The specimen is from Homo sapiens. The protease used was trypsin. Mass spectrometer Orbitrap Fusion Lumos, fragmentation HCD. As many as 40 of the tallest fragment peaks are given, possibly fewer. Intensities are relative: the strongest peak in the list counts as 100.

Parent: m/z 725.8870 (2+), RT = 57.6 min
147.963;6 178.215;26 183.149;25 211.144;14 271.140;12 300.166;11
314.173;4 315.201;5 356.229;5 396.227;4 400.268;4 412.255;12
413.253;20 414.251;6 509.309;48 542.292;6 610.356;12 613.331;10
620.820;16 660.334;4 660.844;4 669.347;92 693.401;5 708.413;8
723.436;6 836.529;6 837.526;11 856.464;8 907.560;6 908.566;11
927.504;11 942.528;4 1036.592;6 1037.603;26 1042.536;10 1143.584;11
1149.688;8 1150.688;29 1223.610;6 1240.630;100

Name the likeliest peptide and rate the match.
LPPTDAYYK[GG]LR
Chance of being right: 0.99

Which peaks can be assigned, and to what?
* 1240.630 = y9
* 669.347 = y10 2+
* 183.149 = a2
* 620.820 = y9 2+
* 211.144 = b2
* 1143.584 = y8
* 927.504 = y6
* 1042.536 = y7
* 856.464 = y5
* 1223.610 = y9-NH3
* 356.229 = int. K[GG]L
* 693.401 = y4
* 660.334 = y10-H2O 2+

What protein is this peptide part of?
116 kDa U5 small nuclear ribonucleoprotein component (EFTUD2, Q15029), residues 269 to 279.

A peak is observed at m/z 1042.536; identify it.
The m/z 1042.536 peak is y7, meaning the last 7 residues (DAYYKLR), charge 1+.

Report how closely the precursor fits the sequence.
Theoretical m/z 725.8881; mass error -1.5 ppm.